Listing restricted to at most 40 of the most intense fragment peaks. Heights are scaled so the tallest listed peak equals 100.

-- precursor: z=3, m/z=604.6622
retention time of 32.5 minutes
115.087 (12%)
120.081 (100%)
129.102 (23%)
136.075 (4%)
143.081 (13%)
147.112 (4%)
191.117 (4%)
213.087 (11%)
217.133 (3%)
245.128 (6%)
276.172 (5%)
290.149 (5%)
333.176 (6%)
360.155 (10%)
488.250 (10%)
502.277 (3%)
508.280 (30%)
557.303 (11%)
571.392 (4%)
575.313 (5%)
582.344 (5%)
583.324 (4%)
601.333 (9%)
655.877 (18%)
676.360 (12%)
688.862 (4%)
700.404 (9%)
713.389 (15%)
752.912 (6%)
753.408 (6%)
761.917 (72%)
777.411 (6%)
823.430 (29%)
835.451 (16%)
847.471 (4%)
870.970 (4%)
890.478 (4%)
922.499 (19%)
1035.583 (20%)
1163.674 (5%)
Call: AAFPDFKLVFTNKGEK
Match confidence: almost certain, 99%
Calculated monoisotopic mass: 1810.9618 Da | Precursor error: +1.7 ppm | Matched intensity: 94% | Bond coverage: 13 of 15 | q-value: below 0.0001 | Species: Akkermansia muciniphila | Observed mass: 1810.965 Da | Stretches of unproven order: N12-K13, G14-E15
Peak identities: a2 115.087, imm(F) 120.081, y1-H2O 129.102, b2 143.081, y1 147.112, int(PD) 213.087, int(FP-CO) 217.133, int(FP) 245.128, int(FK) 276.172, b3 290.149, y3 333.176, int(FPD) 360.155, int(PDFK) 488.250, y13+++ 508.280, y5-H2O 557.303, y5 575.313, y10++ 582.344, int(PDFKL) 601.333, y11++ 655.877, y6 676.360, int(PDFKLV) 700.404, y12++ 713.389, y13-H2O++ 752.912, y13-NH3++ 753.408, y13++ 761.917, y7 823.430, y14++ 835.451, y15++ 870.970, b8 890.478, y8 922.499, y9 1035.583, y10 1163.674

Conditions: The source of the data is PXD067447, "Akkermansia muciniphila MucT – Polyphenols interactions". Source species: Akkermansia muciniphila ATCC BAA-835. The sample: strain: MucT (ATCC BAA-835); material: cells; medium: basal medium; treatment: vehicle control; time: 12 h. Enzyme used for proteolysis: trypsin. Instrument: Orbitrap Exploris 480; fragmentation: HCD.